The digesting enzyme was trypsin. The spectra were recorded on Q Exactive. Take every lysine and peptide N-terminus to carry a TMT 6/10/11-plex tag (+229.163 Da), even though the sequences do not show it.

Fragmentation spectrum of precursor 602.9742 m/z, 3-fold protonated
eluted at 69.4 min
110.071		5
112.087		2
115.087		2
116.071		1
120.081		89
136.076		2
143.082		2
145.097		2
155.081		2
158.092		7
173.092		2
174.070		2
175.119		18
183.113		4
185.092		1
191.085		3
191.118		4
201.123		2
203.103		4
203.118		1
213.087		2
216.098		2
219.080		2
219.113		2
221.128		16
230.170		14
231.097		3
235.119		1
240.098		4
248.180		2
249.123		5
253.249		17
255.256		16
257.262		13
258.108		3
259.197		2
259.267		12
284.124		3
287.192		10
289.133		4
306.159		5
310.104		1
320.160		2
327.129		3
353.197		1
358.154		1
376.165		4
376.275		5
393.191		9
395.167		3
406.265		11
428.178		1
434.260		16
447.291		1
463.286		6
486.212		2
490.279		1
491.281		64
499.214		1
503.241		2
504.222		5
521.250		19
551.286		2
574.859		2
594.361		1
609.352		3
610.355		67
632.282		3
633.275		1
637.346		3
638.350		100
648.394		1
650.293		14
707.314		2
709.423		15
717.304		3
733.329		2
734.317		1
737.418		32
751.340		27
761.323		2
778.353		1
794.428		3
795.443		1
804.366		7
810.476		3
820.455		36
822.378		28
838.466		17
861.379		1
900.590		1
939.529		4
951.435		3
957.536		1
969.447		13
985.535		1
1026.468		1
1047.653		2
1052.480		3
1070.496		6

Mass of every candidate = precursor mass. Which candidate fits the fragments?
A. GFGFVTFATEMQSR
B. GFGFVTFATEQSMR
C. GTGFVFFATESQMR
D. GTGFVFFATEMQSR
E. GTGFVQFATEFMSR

It's B: GFGFVTFATEQSMR. How many b and y ions match? 14 for A, 16 for B, 10 for C, 9 for D and 3 for E.

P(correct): 0.99
Fragment ions: 112.087 is immonium R-NH3 | 120.081 is immonium F | 145.097 is internal AT-CO | 155.081 is internal AT-H2O | 158.092 is y1-NH3 | 173.092 is internal AT | 175.119 is y1 | 183.113 is internal VT-H2O | 191.085 is internal SM-CO | 191.118 is internal FA-CO | 201.123 is internal VT | 203.103 is internal TE-CO | 213.087 is internal TE-H2O | 216.098 is internal QS | 219.080 is internal SM | 219.113 is internal FA | 221.128 is internal TF-CO | 230.170 is intact tag | 231.097 is internal TE | 240.098 is internal EQ-H2O | 249.123 is internal TF | 258.108 is internal EQ | 259.197 is a1 | 287.192 is b1 | 289.133 is y2-NH3 | 306.159 is y2 | 320.160 is internal TFA | 376.165 is y3-NH3 | 393.191 is y3 | 406.265 is a2 | 434.260 is b2 | 463.286 is a3 | 491.281 is b3 | 503.241 is y4-H2O | 504.222 is y4-NH3 | 521.250 is y4 | 610.355 is a4 | 632.282 is y5-H2O | 638.350 is b4 | 650.293 is y5 | 709.423 is a5 | 733.329 is y6-H2O | 734.317 is y6-NH3 | 737.418 is b5 | 751.340 is y6 | 804.366 is y7-H2O | 810.476 is a6 | 820.455 is b6-H2O | 822.378 is y7 | 838.466 is b6 | 951.435 is y8-H2O | 957.536 is a7 | 969.447 is y8 | 985.535 is b7 | 1052.480 is y9-H2O | 1070.496 is y9